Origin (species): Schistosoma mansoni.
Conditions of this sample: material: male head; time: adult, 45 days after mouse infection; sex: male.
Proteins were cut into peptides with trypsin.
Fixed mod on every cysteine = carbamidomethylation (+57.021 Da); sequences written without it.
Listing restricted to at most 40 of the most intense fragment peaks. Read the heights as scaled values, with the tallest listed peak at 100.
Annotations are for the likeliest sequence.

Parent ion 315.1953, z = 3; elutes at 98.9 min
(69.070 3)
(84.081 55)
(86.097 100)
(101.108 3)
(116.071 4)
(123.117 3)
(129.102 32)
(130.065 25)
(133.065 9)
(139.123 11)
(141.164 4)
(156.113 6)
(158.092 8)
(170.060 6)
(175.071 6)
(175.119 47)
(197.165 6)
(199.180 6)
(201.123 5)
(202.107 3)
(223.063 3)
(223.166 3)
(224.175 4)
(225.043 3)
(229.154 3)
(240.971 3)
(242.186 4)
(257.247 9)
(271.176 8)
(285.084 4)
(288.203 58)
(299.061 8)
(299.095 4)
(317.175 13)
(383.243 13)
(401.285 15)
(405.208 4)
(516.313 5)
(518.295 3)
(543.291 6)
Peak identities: 175.119 -> y1 +R; 288.203 -> y2 +L; 401.285 -> y3 +L; 516.313 -> y4 +D; 242.186 -> b2 +KL; 543.291 -> b4 +WD; 158.092 -> y1-NH3; 271.176 -> y2-NH3; 224.175 -> b2-H2O; 101.108 -> a1; 84.081 -> K-NH3 immonium; 86.097 -> L/I immonium
Peptide call: KLWDLLR [secure]
PTMs: none | Formula: C45H74N12O10 | Calculated mass: 942.5651 Da | Explained intensity: 61% | Bond coverage: 5 of 6 | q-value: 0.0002